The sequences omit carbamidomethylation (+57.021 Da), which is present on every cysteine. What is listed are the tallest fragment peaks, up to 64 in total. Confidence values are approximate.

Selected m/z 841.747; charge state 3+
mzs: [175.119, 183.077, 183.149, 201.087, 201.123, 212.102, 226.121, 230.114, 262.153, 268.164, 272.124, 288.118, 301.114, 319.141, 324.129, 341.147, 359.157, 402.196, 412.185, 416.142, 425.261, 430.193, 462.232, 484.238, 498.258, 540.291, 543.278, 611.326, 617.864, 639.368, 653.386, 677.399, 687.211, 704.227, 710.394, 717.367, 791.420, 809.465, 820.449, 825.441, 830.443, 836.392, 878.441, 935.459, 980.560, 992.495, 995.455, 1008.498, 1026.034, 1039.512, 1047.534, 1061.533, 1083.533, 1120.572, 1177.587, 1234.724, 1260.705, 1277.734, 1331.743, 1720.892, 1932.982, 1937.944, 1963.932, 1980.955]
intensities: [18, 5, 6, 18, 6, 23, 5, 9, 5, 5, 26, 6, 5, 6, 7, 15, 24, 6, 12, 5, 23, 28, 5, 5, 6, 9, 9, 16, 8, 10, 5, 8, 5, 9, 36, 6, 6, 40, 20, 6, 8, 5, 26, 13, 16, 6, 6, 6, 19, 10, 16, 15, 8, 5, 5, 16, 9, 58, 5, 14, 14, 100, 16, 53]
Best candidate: no peptide assigned

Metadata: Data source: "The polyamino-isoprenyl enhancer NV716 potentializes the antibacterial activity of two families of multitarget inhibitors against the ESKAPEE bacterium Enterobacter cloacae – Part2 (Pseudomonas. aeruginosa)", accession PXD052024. Organism(s): Pseudomonas aeruginosa BWHPSA046. Experimental condition: strain: PAO1; material: total cell lysate; extract: streptavidin enrichment of desthiobiotin-clicked proteins. Proteins were digested with trypsin. The mass spectrometer used for acquisition was Q Exactive Plus. Fragment m/z values are singly charged equivalents where a charge could be assigned, and as recorded otherwise.